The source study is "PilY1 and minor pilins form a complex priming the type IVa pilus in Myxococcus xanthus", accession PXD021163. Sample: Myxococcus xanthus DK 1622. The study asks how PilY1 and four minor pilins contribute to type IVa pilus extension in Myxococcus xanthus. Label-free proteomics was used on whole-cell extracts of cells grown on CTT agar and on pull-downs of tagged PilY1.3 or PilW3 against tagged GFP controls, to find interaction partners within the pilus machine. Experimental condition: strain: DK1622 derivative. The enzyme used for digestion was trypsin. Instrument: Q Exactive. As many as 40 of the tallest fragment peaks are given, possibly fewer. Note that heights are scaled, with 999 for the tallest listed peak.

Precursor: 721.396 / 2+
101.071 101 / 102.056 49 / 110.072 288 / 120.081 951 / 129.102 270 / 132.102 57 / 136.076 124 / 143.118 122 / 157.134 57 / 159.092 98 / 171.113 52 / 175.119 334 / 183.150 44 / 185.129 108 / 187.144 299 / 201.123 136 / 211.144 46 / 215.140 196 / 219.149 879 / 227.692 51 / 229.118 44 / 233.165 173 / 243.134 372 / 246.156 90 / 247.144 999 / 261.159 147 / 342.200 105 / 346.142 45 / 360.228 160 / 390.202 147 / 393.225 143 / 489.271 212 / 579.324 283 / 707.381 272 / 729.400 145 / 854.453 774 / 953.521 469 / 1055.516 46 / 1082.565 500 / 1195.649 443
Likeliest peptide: VFLEVFQSVFAR
Chance of being right: 0.99
Explained intensity: 80% | Protein: 3-hydroxyisobutyrate dehydrogenase family protein (MXAN_4748, Q1D363) | Residues: 201-212 | Species: Myxococcus xanthus | Measured neutral mass: 1440.777 Da
Peaks accounted for: {"imm(Q)": 101.071, "imm(E)": 102.056, "imm(F)": 120.081, "y1": 175.119, "int(EV-CO)": 201.123, "int(LE-CO)": 215.140, "a2": 219.149, "int(EV)": 229.118, "int(FL-CO)": 233.165, "int(LE)": 243.134, "y2": 246.156, "b2": 247.144, "int(FL)": 261.159, "b3": 360.228, "int(FLE)": 390.202, "y3": 393.225, "b4": 489.271, "y5": 579.324, "y6": 707.381, "y7": 854.453, "y8": 953.521, "y9": 1082.565, "y10": 1195.649}